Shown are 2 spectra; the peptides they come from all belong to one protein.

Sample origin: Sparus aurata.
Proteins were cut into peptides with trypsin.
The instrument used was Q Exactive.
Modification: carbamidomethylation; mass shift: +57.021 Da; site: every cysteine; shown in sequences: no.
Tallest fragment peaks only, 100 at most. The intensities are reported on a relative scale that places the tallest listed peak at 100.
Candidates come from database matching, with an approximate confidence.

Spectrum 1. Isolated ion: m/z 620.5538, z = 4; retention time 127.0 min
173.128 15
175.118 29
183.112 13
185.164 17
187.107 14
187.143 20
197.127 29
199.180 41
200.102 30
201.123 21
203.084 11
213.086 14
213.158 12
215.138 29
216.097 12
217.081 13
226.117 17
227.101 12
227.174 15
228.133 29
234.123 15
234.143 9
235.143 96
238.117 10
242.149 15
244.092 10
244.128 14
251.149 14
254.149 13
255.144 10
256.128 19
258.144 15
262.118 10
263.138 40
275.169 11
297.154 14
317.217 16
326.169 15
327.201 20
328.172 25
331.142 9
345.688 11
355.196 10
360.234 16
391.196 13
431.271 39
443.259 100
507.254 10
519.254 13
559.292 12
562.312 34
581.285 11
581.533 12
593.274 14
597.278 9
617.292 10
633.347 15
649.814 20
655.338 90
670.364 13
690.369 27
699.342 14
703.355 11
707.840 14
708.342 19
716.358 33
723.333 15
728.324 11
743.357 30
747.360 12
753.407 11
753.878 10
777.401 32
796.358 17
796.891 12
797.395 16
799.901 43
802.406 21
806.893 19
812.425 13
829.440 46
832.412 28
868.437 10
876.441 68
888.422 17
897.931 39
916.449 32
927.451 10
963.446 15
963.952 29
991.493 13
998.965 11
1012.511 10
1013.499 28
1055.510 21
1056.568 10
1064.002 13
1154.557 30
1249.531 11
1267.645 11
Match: TGPVGAAMMASTHIYDVSGAMAGRK
Assignment confidence: almost certain, 99%
Peak assignments: y3 360.234; y4 431.271; y5 562.312; y6 633.347; y7 690.369; y7(2+) 345.688; y8 777.401; y10 991.493; y11 1154.557; y12 1267.645; y15(2+) 796.891; y16(2+) 832.412; y17(2+) 897.931; y18(2+) 963.446; y19(2+) 998.965; b3 256.128; b4 355.196; b3-18 238.117; a3 228.133; a4 327.201; y15(2+) M+1 797.395; y18(2+) M+1 963.952

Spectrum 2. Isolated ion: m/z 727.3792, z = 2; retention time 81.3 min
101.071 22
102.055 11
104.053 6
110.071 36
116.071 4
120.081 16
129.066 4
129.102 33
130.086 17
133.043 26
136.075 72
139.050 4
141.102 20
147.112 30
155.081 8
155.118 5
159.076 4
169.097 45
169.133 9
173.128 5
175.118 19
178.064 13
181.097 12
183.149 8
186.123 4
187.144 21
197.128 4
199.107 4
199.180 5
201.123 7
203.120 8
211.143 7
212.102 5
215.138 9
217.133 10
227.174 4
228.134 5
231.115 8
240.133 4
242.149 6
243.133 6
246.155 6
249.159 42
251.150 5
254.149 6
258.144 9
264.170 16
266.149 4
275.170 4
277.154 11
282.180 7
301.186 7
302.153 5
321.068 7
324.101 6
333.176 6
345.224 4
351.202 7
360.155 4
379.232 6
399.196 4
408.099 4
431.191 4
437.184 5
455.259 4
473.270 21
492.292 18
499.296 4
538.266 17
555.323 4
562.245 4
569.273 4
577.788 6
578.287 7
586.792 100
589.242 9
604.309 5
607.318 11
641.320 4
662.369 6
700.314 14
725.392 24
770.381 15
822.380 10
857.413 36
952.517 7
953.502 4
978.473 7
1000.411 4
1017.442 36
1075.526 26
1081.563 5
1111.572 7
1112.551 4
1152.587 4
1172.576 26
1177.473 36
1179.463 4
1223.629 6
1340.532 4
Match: APLPPGVSMMPTQK
Assignment confidence: almost certain, 99%
Peak assignments: y1 147.112; y2 275.170; y4 473.270; y5 604.309; y7 822.380; y9 978.473; y10 1075.526; y10(2+) 538.266; y11 1172.576; y11(2+) 586.792; b2 169.097; b3 282.180; b4 379.232; y1-18 129.102; y1-17 130.086; y2-17 258.144; y4-18 455.259; y11-18(2+) 577.788; b3-18 264.170; a2 141.102; int. PGV 254.149; int. PPGV 351.202; int. PPGVSM 569.273; immonium Q 101.071; immonium M 104.053; y11-18(2+) M+1 578.287

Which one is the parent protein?
Splicing factor 3b, subunit 2 (SF3B2, A0A671VAC5).

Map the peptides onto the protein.
APLPPGVSMMPTQK (205-218), TGPVGAAMMASTHIYDVSGAMAGRK (778-802).

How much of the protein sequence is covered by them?
4% of the sequence (39 out of 883 residues).